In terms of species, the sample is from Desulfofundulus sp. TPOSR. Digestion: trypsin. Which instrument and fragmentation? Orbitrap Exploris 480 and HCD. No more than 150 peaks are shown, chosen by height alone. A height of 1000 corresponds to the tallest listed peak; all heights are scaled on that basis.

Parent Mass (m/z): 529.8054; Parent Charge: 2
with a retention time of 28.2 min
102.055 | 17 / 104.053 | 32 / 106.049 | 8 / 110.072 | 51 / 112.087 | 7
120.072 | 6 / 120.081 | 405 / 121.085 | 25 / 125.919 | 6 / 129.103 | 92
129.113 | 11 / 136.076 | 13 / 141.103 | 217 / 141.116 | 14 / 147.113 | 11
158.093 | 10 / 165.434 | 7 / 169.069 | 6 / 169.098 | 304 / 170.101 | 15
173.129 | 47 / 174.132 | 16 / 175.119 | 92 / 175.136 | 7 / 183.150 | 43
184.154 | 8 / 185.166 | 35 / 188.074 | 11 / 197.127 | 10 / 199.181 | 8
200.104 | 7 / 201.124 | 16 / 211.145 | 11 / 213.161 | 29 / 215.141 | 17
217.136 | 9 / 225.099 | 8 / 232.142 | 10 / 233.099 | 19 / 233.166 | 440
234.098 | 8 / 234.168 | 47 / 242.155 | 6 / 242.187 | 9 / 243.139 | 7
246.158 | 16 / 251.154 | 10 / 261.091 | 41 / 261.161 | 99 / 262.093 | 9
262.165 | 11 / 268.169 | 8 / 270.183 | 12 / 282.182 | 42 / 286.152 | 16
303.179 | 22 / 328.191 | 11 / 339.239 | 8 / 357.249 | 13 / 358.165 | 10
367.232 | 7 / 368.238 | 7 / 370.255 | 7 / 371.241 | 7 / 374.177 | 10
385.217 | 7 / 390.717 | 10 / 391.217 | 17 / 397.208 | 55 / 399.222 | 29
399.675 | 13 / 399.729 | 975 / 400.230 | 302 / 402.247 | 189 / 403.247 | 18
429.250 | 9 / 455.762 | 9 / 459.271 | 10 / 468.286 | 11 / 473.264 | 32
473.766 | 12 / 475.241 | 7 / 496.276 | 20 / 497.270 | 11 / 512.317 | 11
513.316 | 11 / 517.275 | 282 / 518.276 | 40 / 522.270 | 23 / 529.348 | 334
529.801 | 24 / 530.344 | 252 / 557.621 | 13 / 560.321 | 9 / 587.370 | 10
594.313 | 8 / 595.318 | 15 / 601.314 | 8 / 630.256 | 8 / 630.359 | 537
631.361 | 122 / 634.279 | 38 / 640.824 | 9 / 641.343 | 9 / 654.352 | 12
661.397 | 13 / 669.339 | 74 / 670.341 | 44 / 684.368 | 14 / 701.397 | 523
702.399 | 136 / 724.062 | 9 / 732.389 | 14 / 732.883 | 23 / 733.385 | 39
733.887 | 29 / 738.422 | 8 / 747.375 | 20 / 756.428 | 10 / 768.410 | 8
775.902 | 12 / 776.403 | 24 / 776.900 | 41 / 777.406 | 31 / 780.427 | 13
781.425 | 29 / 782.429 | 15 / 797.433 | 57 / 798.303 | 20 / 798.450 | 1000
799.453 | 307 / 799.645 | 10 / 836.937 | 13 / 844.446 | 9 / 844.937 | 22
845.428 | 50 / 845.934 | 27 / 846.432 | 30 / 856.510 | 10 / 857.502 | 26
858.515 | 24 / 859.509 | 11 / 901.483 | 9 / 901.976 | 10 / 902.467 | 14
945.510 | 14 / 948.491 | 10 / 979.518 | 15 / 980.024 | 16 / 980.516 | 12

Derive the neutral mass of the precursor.
(m/z − 1.00728) × 2 = 1057.596 Da.

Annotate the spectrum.
175.119 is y1 +R; 303.179 is y2 +Q; 402.247 is y3 +V; 517.275 is y4 +D; 630.359 is y5 +I; 701.397 is y6 +A; 798.450 is y7 +P; 399.729 is y7++; 945.510 is y8 +F; 473.264 is y8++; 261.161 is b2 +LF; 429.250 is b4 +PA; 756.428 is b7 +IDV; 158.093 is y1-NH3; 286.152 is y2-NH3; 385.217 is y3-NH3; 684.368 is y6-NH3; 781.425 is y7-NH3; 391.217 is y7-NH3++; 738.422 is b7-H2O; 233.166 is a2; 141.103 is internal PA-CO; 169.098 is internal PA; 282.182 is internal PAI; 397.208 is internal PAID; 399.222 is internal AIDV; 496.276 is internal PAIDV; 112.087 is imm(R-NH3); 120.081 is imm(F); 129.113 is imm(R); 121.085 is imm(F) isotope; 170.101 is internal PA isotope; 234.168 is a2 isotope; 262.165 is b2 isotope; 400.230 is y7++ isotope; 403.247 is y3 isotope; 473.766 is y8++ isotope; 518.276 is y4 isotope; 631.361 is y5 isotope; 702.399 is y6 isotope; 782.429 is y7-NH3 isotope; 799.453 is y7 isotope

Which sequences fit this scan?
LFPAIDVQR
Estimated probability: 99%
Next best: none

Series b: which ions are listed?
b2, b4 and b7.

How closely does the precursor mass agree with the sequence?
By calculation the m/z is 529.8033, which means an error of +4.0 ppm.

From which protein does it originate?
Transcription termination factor Rho (rho, A0A6N7IT40, Desulfofundulus thermobenzoicus), residues 349 to 357 (shared; other genes: 1).

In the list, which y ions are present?
y1, y2, y3, y4, y5, y6, y7 and y8.